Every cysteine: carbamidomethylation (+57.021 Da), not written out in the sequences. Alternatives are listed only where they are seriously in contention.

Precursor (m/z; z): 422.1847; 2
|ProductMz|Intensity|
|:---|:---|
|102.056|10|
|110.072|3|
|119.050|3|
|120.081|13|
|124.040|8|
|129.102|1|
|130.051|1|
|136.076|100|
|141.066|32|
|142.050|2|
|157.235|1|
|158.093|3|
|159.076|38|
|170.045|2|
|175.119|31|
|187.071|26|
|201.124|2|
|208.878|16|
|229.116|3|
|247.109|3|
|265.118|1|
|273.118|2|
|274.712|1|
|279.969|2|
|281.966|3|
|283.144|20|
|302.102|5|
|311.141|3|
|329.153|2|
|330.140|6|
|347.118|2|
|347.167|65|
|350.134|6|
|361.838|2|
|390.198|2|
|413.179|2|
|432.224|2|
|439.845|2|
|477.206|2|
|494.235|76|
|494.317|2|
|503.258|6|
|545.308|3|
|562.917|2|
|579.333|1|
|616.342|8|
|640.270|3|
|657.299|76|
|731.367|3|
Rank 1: GEYFGDR
Chance of being right: 95%
Elemental formula: C37H50N10O13
Theoretical neutral mass: 842.3559 Da
Mass error: -1.2 ppm
Explained intensity: 79%
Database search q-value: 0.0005
Precursor neutral mass: 842.355 Da
Order taken from the database: G1-E2, G5-D6
Assignments:
mz,ion
136.076,Imm-Y
494.235,y4
657.299,y5
347.167,y3
159.076,a2
175.119,y1
187.071,b2
283.144,int YF-CO
120.081,Imm-F
102.056,Imm-E
350.134,b3
330.140,y3-NH3
640.270,y5-NH3
311.141,int YF
158.093,y1-NH3
329.153,y5 2+
273.118,y2-NH3
413.179,parent-H2O 2+
477.206,y4-NH3

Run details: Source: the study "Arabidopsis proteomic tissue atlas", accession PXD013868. Sample origin: Arabidopsis thaliana. Sample details: strain: Columbia-0; genotype: wild type. Proteolytic enzyme: trypsin. Mass spectrometer Q Exactive HF, fragmentation HCD.